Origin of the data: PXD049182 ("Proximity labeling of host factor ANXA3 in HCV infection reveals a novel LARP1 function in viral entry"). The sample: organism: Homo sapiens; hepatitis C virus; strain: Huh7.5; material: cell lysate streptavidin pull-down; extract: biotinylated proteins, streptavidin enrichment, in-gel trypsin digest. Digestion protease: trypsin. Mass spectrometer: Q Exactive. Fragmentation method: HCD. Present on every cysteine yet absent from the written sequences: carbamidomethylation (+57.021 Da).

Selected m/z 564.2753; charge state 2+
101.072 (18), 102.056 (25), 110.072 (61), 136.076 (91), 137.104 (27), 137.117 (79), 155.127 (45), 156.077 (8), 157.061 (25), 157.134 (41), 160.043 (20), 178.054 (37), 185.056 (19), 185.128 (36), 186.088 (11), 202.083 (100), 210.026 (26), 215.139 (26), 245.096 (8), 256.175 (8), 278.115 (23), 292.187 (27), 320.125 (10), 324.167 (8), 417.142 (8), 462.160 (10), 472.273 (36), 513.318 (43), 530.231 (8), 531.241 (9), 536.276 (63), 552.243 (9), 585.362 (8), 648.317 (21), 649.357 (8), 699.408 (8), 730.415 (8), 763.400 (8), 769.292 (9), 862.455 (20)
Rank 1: SNYNLPM[+15.9949]HK[+8.0142] (confidence 99%)
PTMs: oxidation on M7 and a heavy SILAC label on K9 | Formula: C42[13C]6H74N12[15N]2O15S | Theoretical neutral mass: 1126.5321 Da | Precursor error: +3.5 ppm | Matched intensity: 56% | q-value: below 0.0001 | From protein: Large ribosomal subunit protein uL4 (RPL4, P36578) | Position in protein: 275-283 | Neutral mass: 1126.536 Da
Peak assignments: imm H 110.07, imm Y 136.08, y_1-H2O 137.12, y_1 155.13, b_2-NH3 185.06, b_2 202.08, internal PM[+15.9949] 245.10, internal NY 278.12, y_2 292.19, b_4-NH3 462.16, y_4-CH4SO 472.27, y_4 536.28, y_5-CH4SO 585.36, y_5 649.36, y_6-CH4SO 699.41, y_6 763.40